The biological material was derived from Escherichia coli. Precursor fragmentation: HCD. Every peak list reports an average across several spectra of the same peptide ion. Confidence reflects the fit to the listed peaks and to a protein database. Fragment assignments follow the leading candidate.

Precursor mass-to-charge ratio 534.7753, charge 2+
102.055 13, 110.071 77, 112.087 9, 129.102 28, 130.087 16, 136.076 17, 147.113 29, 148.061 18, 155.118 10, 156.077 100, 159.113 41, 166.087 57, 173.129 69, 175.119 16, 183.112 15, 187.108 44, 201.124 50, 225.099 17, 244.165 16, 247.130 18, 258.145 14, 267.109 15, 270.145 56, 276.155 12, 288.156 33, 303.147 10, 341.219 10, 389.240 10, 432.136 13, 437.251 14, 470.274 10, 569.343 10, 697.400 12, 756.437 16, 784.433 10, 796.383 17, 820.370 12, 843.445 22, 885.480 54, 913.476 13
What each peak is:
y1	156.077
b4	470.274
b5	569.343
b7	697.400
b8	784.433
b9	913.476
y2-H2O	267.109
a8	756.437
a9	885.480
internal IVAG	341.219
imm E	102.055
imm H	110.071
imm R-NH3	112.087
Candidates: {"RAEIVAGSEH": "99%"}
Bonds covered: 5 of 9
Order not fixed by the main ion series: R1-I4, A6-G7